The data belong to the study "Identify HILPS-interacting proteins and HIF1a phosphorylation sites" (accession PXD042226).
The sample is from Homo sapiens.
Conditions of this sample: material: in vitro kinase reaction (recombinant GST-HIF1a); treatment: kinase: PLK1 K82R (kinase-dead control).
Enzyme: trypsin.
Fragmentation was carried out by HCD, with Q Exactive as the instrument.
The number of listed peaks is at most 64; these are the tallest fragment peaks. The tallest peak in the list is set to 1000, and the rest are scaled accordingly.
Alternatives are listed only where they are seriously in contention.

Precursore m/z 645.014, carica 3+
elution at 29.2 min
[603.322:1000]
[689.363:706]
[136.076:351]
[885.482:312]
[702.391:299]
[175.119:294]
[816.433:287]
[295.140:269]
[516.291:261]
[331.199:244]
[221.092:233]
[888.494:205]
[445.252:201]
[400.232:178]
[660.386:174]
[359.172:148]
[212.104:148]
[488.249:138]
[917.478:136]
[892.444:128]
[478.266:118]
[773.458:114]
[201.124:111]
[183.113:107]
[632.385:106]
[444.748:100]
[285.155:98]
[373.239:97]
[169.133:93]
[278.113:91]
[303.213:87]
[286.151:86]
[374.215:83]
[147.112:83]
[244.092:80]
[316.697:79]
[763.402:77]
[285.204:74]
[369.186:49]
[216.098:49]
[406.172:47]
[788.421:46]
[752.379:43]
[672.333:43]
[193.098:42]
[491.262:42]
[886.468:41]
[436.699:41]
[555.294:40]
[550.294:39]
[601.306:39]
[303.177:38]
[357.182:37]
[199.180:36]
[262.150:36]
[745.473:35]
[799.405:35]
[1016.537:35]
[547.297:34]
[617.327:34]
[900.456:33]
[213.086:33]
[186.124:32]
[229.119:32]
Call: KRN[Deamidated]FILDQTNVSAAAQR
Certainty: 0.90
Not ruled out: KR[Deamidated]NFILDQTNVSAAAQR 0.05
Matched intensity: 47% | Cleavages seen: 14 of 16 | Protein: Heterogeneous nuclear ribonucleoprotein U (HNRNPU, Q00839) | Protein positions: 574-590 | Observed mass: 1932.020 Da | Residues the ladder does not order: K1-R2, L6-D7
Peak labels (first sequence): 175.12 y1; 303.18 y2; 374.22 y3; 445.25 y4; 516.29 y5; 603.32 y6; 702.39 y7; 816.43 y8; 917.48 y9; 285.20 b2; 400.23 b3; 547.30 b4; 660.39 b5; 888.49 b7; 444.75 b7++; 286.15 y2-NH3; 799.41 y8-NH3; 900.46 y9-NH3; 550.29 b9-H2O++; 632.39 a5; 201.12 int LD-CO; 216.10 int TN; 229.12 int LD; 244.09 int DQ